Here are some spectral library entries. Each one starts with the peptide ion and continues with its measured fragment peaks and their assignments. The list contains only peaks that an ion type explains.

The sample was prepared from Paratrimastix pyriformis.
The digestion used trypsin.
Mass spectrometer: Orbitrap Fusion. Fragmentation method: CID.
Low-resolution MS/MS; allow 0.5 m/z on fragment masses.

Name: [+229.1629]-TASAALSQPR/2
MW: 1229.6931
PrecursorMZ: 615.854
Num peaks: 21
255.20 27 y2-17
272.23 13 y2
331.22 20 b1
402.31 22 b2
487.22 18 y4
489.28 16 b3
542.27 83 b4-18
543.18 4 b4-18 M+1
560.31 23 b4
600.28 18 y5
606.94 100 p-18^2
631.35 41 b5
742.38 16 y7
744.46 47 b6
829.48 37 y8
830.52 10 y8 M+1
831.45 19 b7
900.61 45 y9
941.57 37 b8-18
959.49 34 b8
960.48 5 b8 M+1
ID confidence: confident, 99%

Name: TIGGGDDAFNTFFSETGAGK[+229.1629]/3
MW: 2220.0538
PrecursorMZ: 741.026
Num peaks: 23
215.15 3 b2
376.32 24 y1
377.20 4 y1 M+1
433.32 99 y2
434.31 19 y2 M+1
504.36 27 y3
505.34 6 y3 M+1
513.42 9 y8^2
561.33 40 y4
562.29 12 y4 M+1
662.29 13 y5
669.32 6 b8-18
672.59 10 b13^2
831.30 43 b16^2
850.76 67 b17-18^2
859.81 15 b17^2
895.25 100 b18^2
923.77 25 b19^2
948.38 4 b10
995.38 28 y18-17^2 or y18-18^2
1049.56 4 b11
1196.62 6 b12
1343.70 3 b13
ID confidence: confident, 99%

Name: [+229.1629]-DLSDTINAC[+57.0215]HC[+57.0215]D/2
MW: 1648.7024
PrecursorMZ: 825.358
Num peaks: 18
294.08 8 y2
345.19 10 b1
431.01 30 y3
458.27 9 b2
591.05 22 y4
592.07 9 y4 M+1
660.28 63 b4
661.31 35 b4 M+1
679.11 68 b10^2
759.30 100 b11^2 or y6-17
761.20 16 b5
776.22 21 y6
856.35 7 b6-18
874.47 19 b6
889.40 5 y7
988.50 16 b7
1059.65 37 b8
1219.69 39 b9
ID confidence: confident, 99%